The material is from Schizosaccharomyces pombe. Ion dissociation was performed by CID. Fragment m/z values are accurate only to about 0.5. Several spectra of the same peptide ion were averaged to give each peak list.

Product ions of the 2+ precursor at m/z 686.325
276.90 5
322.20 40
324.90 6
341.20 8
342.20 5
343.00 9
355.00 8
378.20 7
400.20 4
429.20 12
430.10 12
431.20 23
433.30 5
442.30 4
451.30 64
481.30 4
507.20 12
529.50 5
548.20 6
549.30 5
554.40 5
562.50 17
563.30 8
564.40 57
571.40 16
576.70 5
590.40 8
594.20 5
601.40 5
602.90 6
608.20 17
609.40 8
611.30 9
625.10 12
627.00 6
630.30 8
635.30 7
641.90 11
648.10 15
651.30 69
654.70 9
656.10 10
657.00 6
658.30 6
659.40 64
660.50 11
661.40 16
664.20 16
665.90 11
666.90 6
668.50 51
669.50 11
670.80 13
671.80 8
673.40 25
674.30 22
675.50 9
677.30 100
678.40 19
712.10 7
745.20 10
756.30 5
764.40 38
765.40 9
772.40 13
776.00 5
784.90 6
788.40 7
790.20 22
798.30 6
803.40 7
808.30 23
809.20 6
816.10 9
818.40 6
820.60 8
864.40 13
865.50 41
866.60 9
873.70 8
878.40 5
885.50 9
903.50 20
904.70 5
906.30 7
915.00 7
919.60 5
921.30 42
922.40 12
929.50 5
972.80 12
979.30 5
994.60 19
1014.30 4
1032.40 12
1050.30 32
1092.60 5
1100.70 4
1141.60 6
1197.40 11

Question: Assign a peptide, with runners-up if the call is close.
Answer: DDFETSLLEFR [0.99]

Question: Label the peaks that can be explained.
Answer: y3 at 451.30; y4 at 564.40; b8 at 921.30; y7 at 865.50; y2 at 322.20; y6 at 764.40; b9 at 1050.30; b7 at 808.30; b7-H2O at 790.20; b8-H2O at 903.50; y8 at 994.60; b5 at 608.20; y9^2 at 571.40; b4 at 507.20; b8 13C at 922.40; b9-H2O at 1032.40; b10 at 1197.40; y6 13C at 765.40; y7 13C at 866.60; b3 at 378.20; y9 at 1141.60; b7 13C at 809.20

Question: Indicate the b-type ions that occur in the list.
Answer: b3, b4, b5, b7, b8, b9 and b10.

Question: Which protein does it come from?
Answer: Thioredoxin domain-containing protein plp1 (plp1, O14095), residues 232 to 242.